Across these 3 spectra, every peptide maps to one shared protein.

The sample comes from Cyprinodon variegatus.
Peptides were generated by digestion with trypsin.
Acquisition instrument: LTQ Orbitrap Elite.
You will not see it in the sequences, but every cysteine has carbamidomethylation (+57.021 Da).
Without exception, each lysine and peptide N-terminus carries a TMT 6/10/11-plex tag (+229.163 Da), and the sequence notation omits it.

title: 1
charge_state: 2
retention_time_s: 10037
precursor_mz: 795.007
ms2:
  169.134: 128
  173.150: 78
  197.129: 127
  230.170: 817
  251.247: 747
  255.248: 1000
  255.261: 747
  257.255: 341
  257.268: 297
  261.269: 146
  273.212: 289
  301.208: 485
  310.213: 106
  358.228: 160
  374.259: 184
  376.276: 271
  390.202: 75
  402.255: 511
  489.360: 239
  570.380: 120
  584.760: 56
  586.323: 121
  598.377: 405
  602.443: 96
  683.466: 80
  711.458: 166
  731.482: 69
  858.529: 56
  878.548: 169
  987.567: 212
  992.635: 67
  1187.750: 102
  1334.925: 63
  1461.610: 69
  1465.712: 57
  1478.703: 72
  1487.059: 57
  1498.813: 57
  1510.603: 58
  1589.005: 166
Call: ATPVLFEILK (confidence 99%)
Interpreted peaks:
230.170 tag ion
402.255 b2
301.208 b1
598.377 b4
273.212 a1
376.276 y1
489.360 y2
987.567 b7
374.259 a2
878.548 y5
711.458 b5
1589.005 p
586.323 internal PVLFE
570.380 a4
310.213 internal PVL
1187.750 y8
602.443 y3
683.466 a5
390.202 internal LFE
731.482 y4
858.529 b6

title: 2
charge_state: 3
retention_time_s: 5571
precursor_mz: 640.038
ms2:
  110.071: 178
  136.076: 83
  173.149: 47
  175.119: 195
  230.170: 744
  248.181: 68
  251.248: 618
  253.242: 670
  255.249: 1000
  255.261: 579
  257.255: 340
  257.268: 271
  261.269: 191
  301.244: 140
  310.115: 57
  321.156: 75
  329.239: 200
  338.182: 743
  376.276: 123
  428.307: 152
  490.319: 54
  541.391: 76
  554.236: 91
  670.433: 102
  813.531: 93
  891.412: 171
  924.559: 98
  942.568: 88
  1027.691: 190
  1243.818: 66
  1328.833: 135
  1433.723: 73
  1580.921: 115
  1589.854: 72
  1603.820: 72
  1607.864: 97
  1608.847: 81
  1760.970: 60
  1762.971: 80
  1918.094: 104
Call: VVLEKPFGHDYR (confidence 99%)
Interpreted peaks:
230.170 tag ion
338.182 y2
329.239 b1
175.119 y1
1027.691 b5
110.071 Imm-H
891.412 y7
428.307 b2
301.244 a1
1328.833 b8
1580.921 b10
1918.094 p
670.433 b4
554.236 internal PFGHD
136.076 Imm-Y
541.391 b3
321.156 y2-NH3
1589.854 y11
310.115 internal GHD

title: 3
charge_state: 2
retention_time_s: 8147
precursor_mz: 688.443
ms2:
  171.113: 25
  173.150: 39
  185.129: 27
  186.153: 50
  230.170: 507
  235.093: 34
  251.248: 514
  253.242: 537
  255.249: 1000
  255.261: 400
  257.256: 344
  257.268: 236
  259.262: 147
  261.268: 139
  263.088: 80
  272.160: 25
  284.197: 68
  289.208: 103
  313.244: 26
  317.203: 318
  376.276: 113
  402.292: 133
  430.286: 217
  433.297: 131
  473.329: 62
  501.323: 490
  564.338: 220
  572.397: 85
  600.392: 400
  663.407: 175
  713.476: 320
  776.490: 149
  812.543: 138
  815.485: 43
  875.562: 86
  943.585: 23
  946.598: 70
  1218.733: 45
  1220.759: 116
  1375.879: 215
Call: SIAVLVMGK (confidence 99%)
Interpreted peaks:
230.170 tag ion
501.323 b3
600.392 b4
713.476 b5
317.203 b1
564.338 y3
430.286 b2
1375.879 p
663.407 y4
776.490 y5
812.543 b6
402.292 a2
433.297 y2
376.276 y1
289.208 a1
875.562 y6
572.397 a4
946.598 y7
284.197 internal IAV
473.329 a3
185.129 internal IA
171.113 internal AV
943.585 b7

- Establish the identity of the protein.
  Hexose-6-phosphate dehydrogenase (glucose 1-dehydrogenase) (A0A3Q2CHZ9).

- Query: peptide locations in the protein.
  ATPVLFEILK (78-87), VVLEKPFGHDYR (175-186), SIAVLVMGK (740-748).

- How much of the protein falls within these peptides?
  A total of 31 of 790 residues (4%).